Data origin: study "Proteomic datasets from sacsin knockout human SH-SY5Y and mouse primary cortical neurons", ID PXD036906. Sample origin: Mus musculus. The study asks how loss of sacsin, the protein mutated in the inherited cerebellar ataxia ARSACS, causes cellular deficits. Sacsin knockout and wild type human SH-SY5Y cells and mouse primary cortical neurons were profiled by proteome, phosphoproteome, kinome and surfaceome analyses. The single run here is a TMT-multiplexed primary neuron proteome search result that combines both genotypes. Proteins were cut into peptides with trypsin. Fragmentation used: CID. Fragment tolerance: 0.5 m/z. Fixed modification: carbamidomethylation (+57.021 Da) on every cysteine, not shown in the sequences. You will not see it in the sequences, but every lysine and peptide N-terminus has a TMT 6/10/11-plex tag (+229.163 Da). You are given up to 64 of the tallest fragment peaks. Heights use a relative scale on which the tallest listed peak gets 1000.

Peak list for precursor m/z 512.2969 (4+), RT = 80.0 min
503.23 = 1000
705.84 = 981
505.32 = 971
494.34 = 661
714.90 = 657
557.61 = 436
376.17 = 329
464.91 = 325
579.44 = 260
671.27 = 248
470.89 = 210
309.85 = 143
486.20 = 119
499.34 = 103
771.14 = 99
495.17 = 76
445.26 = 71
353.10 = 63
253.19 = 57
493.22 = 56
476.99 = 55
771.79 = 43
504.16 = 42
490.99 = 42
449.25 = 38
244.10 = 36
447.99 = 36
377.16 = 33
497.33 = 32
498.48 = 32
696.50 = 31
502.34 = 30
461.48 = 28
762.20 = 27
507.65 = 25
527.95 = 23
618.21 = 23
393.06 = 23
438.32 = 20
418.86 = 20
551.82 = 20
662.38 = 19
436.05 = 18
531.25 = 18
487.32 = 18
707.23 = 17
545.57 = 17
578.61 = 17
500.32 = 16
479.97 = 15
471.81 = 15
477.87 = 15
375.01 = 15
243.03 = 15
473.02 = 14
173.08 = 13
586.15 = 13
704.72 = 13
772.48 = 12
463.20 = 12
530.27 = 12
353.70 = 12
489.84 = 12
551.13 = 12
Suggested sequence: RITSPLMEPSSIEK
Conf.: high
Calculated monoisotopic mass: 2045.1597 Da; Matched intensity: 38%; Cleavages seen: 6 of 13; Source protein: Proteasome subunit alpha type-5 (Psma5, Q9Z2U1); Position in protein: 53-66; Stretches of unproven order: R1-I2, T3-L6, M7-E8, P9-S11
Annotation:
y2	505.32
b11^2+	714.90
y1	376.17
b8^2+	579.44
b10^2+ or y10-18^2+	671.27
y3^2+	309.85
b2	499.34
b12^2+	771.14
y6^2+	445.26
y2^2+	253.19
b6^2+	449.25
y1 isotope	377.16
b2 isotope	500.32